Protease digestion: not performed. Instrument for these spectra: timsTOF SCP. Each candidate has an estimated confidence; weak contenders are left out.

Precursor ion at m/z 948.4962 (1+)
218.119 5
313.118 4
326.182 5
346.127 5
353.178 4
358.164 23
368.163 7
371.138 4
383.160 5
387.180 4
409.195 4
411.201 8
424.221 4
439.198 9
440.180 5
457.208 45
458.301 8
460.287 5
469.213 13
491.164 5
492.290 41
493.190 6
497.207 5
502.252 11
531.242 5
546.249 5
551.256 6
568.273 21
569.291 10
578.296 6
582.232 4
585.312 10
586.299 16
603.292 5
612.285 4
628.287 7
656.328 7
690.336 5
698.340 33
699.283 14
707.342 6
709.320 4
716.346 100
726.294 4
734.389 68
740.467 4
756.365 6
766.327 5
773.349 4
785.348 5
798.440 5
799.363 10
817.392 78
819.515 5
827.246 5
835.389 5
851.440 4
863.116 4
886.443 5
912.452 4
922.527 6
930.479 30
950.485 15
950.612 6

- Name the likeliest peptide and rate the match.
  VDGNAKMTL
Match probability: 99%

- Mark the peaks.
  716.35 → b7+
817.39 → b8+
734.39 → y7+
457.21 → b5+
492.29 → y4+
698.34 → b7-H2O+
930.48 → prec-H2O+
568.27 → b6-NH3+
585.31 → b6+
439.20 → b5-H2O+
368.16 → b4-H2O+
440.18 → b5-NH3+

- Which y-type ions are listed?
  y4 and y7.

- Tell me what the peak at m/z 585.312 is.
  At m/z 585.312: b6+, corresponding to the first 6 residues (VDGNAK), charge 1+.

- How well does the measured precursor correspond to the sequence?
  Theory gives m/z 948.4819; the error is then +15.1 ppm.